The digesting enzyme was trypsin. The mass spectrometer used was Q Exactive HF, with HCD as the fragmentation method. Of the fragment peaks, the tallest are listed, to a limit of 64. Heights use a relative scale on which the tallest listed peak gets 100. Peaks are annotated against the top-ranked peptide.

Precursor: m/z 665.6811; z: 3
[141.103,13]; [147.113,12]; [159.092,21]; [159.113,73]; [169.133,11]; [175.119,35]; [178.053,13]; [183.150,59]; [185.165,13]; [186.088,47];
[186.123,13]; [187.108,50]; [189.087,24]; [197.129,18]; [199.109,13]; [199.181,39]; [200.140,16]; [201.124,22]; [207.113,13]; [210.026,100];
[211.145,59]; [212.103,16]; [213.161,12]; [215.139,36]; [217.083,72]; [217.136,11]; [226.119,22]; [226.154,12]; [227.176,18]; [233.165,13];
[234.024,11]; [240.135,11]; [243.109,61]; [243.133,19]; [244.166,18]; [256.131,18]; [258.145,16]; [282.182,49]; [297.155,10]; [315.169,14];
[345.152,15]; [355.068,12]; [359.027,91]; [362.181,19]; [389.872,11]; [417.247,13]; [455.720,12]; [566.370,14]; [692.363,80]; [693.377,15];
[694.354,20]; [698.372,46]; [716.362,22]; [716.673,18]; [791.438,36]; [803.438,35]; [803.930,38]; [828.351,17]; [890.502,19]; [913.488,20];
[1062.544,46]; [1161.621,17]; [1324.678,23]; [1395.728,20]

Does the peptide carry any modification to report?
No reportable modification.

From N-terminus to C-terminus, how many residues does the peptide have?
A total of 20 residues.

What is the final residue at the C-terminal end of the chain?
K = lysine.

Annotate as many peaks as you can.
147.113  y1
692.363  y7
791.438  y8
890.502  y9
1062.544  y11
1161.621  y12
1324.678  y13
1395.728  y14
698.372  y14^2+
803.438  y16^2+
186.088  b2
243.109  b3
240.135  int(VGT-H2O)
258.145  int(VGT)
282.182  int(PIA)
315.169  int(VGTG)

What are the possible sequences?
GQGFPIAYVGDVVGTGSSRK [secure, 99%]

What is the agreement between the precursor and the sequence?
The deviation from the calculated m/z of 665.6813 is -0.3 ppm.